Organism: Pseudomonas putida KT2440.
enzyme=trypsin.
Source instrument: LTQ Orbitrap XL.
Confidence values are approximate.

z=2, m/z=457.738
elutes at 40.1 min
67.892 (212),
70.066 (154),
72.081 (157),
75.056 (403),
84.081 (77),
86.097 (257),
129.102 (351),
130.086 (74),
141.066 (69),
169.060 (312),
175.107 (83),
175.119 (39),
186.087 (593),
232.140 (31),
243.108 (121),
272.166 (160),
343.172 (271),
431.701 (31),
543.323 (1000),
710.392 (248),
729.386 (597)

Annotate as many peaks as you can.
543.32 y5+ | 729.39 y7+ | 186.09 b2+ | 169.06 b2-NH3+ | 86.10 immonium L/I | 272.17 y5++ | 70.07 immonium P | 243.11 b3+ | 175.12 y1+ | 232.14 y2+

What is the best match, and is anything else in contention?
GQGEPLTGR
Confidence: confident

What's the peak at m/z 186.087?
Identity of m/z 186.087: b2+ - the first 2 residues (GQ), charge 1+.

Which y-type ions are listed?
y1, y2, y5 and y7.

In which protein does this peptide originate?
DNA topoisomerase 4 subunit A (parC, Q88DB5), residues 572 to 580.